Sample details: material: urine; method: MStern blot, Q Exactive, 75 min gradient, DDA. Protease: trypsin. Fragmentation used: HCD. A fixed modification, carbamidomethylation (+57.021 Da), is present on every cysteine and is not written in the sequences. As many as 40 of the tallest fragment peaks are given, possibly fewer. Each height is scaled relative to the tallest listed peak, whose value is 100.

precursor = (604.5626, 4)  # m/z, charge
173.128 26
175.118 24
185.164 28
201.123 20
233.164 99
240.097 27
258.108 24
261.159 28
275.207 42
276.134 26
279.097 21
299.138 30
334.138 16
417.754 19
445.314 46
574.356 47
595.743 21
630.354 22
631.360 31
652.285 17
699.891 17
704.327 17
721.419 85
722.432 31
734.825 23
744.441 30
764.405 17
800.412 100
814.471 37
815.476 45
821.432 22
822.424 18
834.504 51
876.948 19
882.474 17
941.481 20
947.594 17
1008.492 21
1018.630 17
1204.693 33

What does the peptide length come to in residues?
The peptide has 21 residues.

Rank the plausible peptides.
LFQEQQNEGHGEALLFEGIKK
How sure: very strong, 99%

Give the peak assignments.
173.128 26 [unknown]
175.118 24 [unknown]
185.164 28 [unknown]
201.123 20 [unknown]
233.164 99 [a2]
240.097 27 [int(QE-H2O)]
258.108 24 [int(QE)]
261.159 28 [b2]
275.207 42 [y2]
276.134 26 [int(FQ)]
279.097 21 [unknown]
299.138 30 [unknown]
334.138 16 [int(FEG)]
417.754 19 [y7 2+]
445.314 46 [y4]
574.356 47 [y5]
595.743 21 [unknown]
630.354 22 [unknown]
631.360 31 [unknown]
652.285 17 [unknown]
699.891 17 [y13 2+]
704.327 17 [unknown]
721.419 85 [y6]
722.432 31 [unknown]
734.825 23 [b13 2+]
744.441 30 [unknown]
764.405 17 [y14 2+]
800.412 100 [unknown]
814.471 37 [unknown]
815.476 45 [unknown]
821.432 22 [y15 2+]
822.424 18 [unknown]
834.504 51 [y7]
876.948 19 [y16-NH3 2+]
882.474 17 [unknown]
941.481 20 [unknown]
947.594 17 [y8]
1008.492 21 [unknown]
1018.630 17 [y9]
1204.693 33 [y11]

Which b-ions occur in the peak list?
b2 and b13.